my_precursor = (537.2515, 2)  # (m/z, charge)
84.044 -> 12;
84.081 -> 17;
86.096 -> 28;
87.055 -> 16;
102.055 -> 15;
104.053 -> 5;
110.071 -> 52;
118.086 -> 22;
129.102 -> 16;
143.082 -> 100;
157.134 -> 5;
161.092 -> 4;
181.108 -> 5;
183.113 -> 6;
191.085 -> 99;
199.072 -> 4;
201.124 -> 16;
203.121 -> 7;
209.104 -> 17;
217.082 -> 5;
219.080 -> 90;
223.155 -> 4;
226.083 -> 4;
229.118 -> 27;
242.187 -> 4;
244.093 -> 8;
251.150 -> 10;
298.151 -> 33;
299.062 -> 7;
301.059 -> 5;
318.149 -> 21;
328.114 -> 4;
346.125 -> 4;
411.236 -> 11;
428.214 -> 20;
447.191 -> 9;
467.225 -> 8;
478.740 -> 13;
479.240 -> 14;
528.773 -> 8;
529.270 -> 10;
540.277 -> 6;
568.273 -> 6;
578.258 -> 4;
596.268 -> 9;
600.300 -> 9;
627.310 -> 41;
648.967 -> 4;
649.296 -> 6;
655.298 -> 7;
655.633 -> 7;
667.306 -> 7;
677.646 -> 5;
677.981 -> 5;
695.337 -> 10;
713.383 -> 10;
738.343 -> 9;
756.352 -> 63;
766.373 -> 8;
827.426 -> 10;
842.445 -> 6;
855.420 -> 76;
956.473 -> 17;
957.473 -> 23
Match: SMVESELHAA
How sure: firm
Share of listed intensity explained: 72% | Bond coverage: 7 of 9 | Source protein: Activating signal cointegrator 1 complex subunit 3 (ASCC3, Q8N3C0) | Residues: 2012-2021 | Species: Homo sapiens | Order taken from the database: S1-M2
Annotated peaks: E-H2O immonium (84.044), L/I immonium (86.096), E immonium (102.055), M immonium (104.053), H immonium (110.071), y2-H2O (143.082), y2 (161.092), internal-HA-CO (181.108), a2 (191.085), internal-ES-H2O (199.072), internal-VE-CO (201.124), internal-HA (209.104), internal-ES (217.082), b2 (219.080), internal-LH-CO (223.155), internal-VE (229.118), internal-LH (251.150), y3 (298.151), b3 (318.149), internal-ESE-H2O (328.114), internal-ESE (346.125), y4 (411.236), y8^2+ (428.214), b4 (447.191), internal-SELH (467.225), y5 (540.277), y6 (627.310), y7-H2O (738.343), y7 (756.352), y8 (855.420)
Likely interfering peptide: KLDQDLNEV, charge 2, m/z 537.28; its peaks: y1 (118.086), b2 (242.187), b5 (600.300), b6 (713.383), b7 (827.426), b8 (956.473)

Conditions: The sample comes from Homo sapiens. Sample details: run type: fraction series; strain: SK-N-MC expressing HLA-A*02:01; material: cells; health: Ewing sarcoma; treatment: interferon gamma; dose: 100 IU/mL; time: 24 h; extract: HLA class I peptides (bb7.2 immunoprecipitation); fraction: 5. The analysis was done without digesting the sample with a protease. The peptide ions were fragmented by HCD; the mass spectrometer was Orbitrap Fusion.